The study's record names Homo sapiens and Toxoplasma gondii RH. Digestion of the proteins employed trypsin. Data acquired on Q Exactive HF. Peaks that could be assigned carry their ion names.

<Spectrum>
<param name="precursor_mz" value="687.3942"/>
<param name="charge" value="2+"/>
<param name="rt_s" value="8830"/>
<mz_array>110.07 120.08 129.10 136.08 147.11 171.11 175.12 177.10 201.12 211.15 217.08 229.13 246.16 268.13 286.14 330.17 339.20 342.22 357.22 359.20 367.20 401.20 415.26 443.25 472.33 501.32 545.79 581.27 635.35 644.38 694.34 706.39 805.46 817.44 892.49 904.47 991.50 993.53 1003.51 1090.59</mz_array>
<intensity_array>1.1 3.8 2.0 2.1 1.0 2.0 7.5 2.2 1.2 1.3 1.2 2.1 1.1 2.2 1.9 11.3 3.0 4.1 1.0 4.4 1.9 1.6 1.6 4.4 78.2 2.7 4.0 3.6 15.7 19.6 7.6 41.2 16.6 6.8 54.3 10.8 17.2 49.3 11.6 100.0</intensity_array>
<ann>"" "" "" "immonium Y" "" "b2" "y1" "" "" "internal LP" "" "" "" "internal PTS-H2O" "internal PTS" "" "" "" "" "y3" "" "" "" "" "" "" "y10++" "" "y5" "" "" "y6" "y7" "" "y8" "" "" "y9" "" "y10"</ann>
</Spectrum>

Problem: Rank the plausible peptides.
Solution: {"LGLPTSVAYLPSR": 0.99}